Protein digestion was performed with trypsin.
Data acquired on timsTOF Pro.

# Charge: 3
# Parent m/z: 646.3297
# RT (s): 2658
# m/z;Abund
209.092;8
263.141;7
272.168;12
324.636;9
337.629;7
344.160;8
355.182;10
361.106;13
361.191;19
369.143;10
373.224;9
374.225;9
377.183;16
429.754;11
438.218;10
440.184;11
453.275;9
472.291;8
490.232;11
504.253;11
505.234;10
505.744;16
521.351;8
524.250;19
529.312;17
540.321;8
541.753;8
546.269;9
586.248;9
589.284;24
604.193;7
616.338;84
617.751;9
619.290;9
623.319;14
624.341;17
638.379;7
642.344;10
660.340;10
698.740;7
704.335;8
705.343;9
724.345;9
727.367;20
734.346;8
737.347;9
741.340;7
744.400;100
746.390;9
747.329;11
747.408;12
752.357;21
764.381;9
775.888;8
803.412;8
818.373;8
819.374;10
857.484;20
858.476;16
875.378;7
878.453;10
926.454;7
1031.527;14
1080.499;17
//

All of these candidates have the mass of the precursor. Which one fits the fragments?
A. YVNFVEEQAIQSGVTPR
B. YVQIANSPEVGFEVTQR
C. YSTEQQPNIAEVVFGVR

A, i.e. YVNFVEEQAIQSGVTPR. Matched b and y ions by option: 13 for A, 1 for B and 0 for C.

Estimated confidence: 0.99
Interpreted peaks: 272.17 (y(2)), 373.22 (y(3)), 472.29 (y(4)), 529.31 (y(5)), 616.34 (y(6)), 744.40 (y(7)), 857.48 (y(8)), 263.14 (b(2)), 377.18 (b(3)), 524.25 (b(4)), 623.32 (b(5)), 752.36 (b(6)), 1080.50 (b(9)), 727.37 (y(7)-17), 878.45 (y(16)-18^2+), 734.35 (b(6)-18), 490.23 (internal NFVE)